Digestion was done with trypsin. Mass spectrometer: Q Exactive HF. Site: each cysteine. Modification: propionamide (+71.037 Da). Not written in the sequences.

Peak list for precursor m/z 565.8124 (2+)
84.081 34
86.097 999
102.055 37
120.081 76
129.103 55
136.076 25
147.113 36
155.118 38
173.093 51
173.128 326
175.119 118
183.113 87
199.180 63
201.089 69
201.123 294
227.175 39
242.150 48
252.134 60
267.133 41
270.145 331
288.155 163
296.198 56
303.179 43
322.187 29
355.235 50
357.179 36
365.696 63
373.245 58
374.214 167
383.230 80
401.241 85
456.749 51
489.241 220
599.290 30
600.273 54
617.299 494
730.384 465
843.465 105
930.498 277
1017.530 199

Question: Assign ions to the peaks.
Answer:
mz,ion
175.119,y1 +R
303.179,y2 +Q
374.214,y3 +A
489.241,y4 +D
617.299,y5 +Q
730.384,y6 +L
365.696,y6++
843.465,y7 +L
930.498,y8 +S
1017.530,y9 +S
201.123,b2 +IS
288.155,b3 +S
401.241,b4 +L
599.290,y5-H2O
600.273,y5-NH3
357.179,y6-NH3++
456.749,y8-H2O++
183.113,b2-H2O
270.145,b3-H2O
383.230,b4-H2O
173.128,a2
373.245,a4
199.180,int LL-CO
227.175,int LL
242.150,int LQ
355.235,int LLQ
86.097,L/I immonium

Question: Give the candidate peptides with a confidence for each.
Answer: ISSLLQDAQR (prob. 99%)

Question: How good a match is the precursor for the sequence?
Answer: Taking 565.8118 as the calculated m/z, the error equals +1.0 ppm.